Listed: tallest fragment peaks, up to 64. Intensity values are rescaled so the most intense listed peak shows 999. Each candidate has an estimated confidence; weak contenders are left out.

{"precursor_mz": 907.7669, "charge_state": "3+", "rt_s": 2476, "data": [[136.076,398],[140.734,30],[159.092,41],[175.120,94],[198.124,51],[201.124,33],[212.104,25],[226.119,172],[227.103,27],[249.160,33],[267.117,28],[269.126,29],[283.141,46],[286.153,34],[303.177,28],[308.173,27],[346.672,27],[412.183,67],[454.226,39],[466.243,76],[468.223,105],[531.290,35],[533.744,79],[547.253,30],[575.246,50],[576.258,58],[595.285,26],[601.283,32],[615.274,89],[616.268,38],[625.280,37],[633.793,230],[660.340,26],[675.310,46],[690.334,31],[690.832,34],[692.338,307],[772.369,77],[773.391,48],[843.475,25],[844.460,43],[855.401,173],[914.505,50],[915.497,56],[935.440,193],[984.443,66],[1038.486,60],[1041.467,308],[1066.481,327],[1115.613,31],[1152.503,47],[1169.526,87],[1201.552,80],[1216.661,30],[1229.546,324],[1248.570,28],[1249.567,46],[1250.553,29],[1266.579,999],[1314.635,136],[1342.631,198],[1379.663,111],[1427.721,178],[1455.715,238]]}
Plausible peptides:
  ERPNFAGYMYILPQGEYPEYQR	99%
Mods: none
Elemental formula: C125H177N31O36S
Calculated monoisotopic mass: 2720.2693 Da
Matched intensity: 89%
Cleavages seen: 16 of 21
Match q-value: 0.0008
From protein: Gamma-crystallin S (CRYGS, P22914)
Residues: 51-72
Organism: Homo sapiens
Termini: one end was not made by the enzyme
Peak assignments:
* 1266.579 = y10
* 136.076 = Imm-Y
* 1066.481 = b9
* 1229.546 = b10
* 1041.467 = y8
* 692.338 = y5
* 1455.715 = b12
* 633.793 = y10^2+
* 1342.631 = b11
* 935.440 = b8
* 1427.721 = a12
* 855.401 = y6
* 226.119 = PQ internal
* 1314.635 = a11
* 1379.663 = y11
* 468.223 = b8^2+
* 175.120 = y1
* 615.274 = b10^2+
* 1169.526 = y9
* 1201.552 = b20-NH3^2+
* 533.744 = b9^2+
* 772.369 = b7
* 466.243 = y3
* 412.183 = PQGE internal
* 984.443 = y7
* 1038.486 = a9
* 576.258 = y9-H2O^2+
* 198.124 = PQ-CO internal
* 575.246 = PQGEY internal
* 1152.503 = y9-NH3
* 675.310 = y5-NH3
* 283.141 = PQG internal
* 625.280 = y10-NH3^2+
* 286.153 = b2
* 690.832 = y11^2+ iso1
* 690.334 = y11^2+
* 269.126 = b2-NH3
* 1248.570 = y10-H2O
* 303.177 = y2
* 227.103 = PE internal
* 346.672 = y5^2+
* 595.285 = y4
* 212.104 = PN internal

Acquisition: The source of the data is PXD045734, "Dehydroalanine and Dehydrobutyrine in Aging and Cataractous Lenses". Taxon: Homo sapiens. Digestion: trypsin. For these measurements the instrument was Q Exactive and fragmentation was done by HCD.